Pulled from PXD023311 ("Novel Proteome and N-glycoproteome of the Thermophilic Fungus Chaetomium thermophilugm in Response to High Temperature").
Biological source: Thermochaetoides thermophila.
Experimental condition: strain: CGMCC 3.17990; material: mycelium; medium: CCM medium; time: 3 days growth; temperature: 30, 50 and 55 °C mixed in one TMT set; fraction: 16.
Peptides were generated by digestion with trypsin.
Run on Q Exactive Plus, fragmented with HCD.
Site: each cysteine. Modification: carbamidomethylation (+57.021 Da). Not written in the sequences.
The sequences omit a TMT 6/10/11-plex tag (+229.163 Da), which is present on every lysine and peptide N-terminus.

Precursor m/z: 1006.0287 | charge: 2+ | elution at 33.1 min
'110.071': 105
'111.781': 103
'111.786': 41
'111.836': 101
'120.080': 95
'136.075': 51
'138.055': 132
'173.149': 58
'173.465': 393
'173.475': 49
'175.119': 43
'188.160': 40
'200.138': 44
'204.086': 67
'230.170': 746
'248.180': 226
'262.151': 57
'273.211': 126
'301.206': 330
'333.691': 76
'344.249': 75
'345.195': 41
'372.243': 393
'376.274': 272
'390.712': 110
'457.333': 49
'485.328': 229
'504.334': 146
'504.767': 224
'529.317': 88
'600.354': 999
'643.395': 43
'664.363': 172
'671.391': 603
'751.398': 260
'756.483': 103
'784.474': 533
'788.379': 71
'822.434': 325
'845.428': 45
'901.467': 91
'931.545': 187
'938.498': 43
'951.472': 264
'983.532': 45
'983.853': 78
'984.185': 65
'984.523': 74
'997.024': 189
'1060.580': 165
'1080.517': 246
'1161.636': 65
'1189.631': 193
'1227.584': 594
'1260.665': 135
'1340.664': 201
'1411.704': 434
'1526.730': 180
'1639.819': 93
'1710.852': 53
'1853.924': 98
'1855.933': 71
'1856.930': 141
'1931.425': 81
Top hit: AALDAIFEEASCQK
Probability: 99%
Modified residues: only the fixed ones; Elemental formula: C82[13C]8H145N19[15N]2O28S; Calculated mass: 2010.0498 Da; Matched intensity: 74%; Bonds covered: 13 of 13; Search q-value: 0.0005; From protein: Replication protein A subunit (CTHT_0051760, G0SDH1); Location: 558-571; Measured neutral mass: 2010.043 Da; Order not shown by the fragments: none
Assignments: immonium F (120.080), whole tag (230.170), a1 (273.211), b1 (301.206), a2 (344.249), b2 (372.243), y1 (376.274), a3 (457.333), b3 (485.328), y2 (504.334), b4 (600.354), a5 (643.395), y3 (664.363), b5 (671.391), y4 (751.398), a6 (756.483), b6 (784.474), y5 (822.434), b7 (931.545), y6 (951.472), parent-H2O^2 (997.024), b8 (1060.580), y7 (1080.517), a9 (1161.636), b9 (1189.631), y8 (1227.584), b10 (1260.665), y9 (1340.664), y10 (1411.704), y11 (1526.730), y12 (1639.819), y13 (1710.852)